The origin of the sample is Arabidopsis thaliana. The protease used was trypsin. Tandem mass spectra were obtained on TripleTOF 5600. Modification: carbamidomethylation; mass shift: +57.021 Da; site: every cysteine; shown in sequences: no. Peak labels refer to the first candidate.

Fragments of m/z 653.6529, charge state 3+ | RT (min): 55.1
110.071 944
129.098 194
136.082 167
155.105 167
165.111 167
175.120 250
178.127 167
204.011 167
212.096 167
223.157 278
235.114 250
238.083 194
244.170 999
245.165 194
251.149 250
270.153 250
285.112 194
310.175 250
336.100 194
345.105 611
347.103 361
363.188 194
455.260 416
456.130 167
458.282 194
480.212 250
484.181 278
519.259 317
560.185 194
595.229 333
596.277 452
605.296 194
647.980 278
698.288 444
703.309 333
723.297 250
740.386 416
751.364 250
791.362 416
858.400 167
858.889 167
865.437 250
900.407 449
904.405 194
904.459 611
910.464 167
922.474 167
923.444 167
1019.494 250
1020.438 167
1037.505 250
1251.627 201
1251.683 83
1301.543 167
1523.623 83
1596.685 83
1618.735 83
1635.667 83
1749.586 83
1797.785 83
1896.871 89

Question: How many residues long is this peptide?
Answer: Peptide length = 17 residues.

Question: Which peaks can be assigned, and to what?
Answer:
mz,ion
244.17,y2+ +PK
455.26,y4+ +PN
740.39,y7+ +GEV
900.41,y8+ +C
1251.63,y11+ +TLH
865.44,y15++
345.11,b3+ +DND
922.47,b8+
703.31,b12++
858.40,b15++ +VPN
1020.44,y9-NH3+
791.36,b7-H2O+
904.46,b8-H2O+
647.98,p-NH3+++
223.16,internal-LH-CO
251.15,internal-LH
347.10,internal-CGE
110.07,immonium H

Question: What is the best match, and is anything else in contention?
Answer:
#1 DNDLHITLHCGEVPNPK 0.99

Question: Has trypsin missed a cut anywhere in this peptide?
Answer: No, none.

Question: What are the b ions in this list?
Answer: b3, b8, b12 and b15.

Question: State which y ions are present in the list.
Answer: y2, y4, y7, y8, y11 and y15.

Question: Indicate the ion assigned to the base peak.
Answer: m/z: 244.170 | Ion: y2+ | Description: the last 2 residues (PK), charge 1+